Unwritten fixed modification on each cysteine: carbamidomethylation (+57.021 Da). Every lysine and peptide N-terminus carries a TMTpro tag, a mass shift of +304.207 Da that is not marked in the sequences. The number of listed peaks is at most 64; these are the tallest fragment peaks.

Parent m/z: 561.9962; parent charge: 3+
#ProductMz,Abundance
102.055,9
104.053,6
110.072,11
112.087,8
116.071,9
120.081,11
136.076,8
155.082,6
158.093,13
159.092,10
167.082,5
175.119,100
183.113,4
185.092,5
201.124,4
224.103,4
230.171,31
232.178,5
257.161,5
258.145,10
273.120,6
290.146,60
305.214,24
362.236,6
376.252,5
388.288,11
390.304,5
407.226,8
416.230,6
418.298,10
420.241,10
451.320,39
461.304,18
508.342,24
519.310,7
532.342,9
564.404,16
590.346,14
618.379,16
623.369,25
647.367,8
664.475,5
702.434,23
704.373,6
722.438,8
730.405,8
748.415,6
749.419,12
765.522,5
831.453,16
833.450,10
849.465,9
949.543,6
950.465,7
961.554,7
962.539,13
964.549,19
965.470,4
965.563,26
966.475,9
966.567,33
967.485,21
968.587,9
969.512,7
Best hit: GVEGTTLVDGK
Reliability: high
PTMs: only the fixed ones | Elemental formula: C61[13C]14H128N14[15N]4O24 | Mass error: -1.9 ppm | Matched intensity: 27% | Cleavages seen: 10 of 10 | Order not shown by the fragments: none
Assignments: 102.055 immonium E; 305.214 intact tag; 362.236 b1; 451.320 y1; 461.304 b2; 508.342 y2; 519.310 y7 2+; 590.346 b3; 623.369 y3; 647.367 b4; 722.438 y4; 730.405 b5-H2O; 748.415 b5; 831.453 b6-H2O; 849.465 b6; 962.539 b7

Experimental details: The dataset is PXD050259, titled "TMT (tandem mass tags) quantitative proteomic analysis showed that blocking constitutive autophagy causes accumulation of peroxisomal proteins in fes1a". Sample: Arabidopsis thaliana. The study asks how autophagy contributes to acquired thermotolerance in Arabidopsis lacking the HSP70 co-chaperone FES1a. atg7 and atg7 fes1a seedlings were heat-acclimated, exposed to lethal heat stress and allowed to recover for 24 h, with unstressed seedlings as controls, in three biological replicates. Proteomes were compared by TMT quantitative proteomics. The sample: material: seedlings; medium: MS solid medium. Digestion was done with trypsin. Data were collected with HCD fragmentation on Q Exactive HF.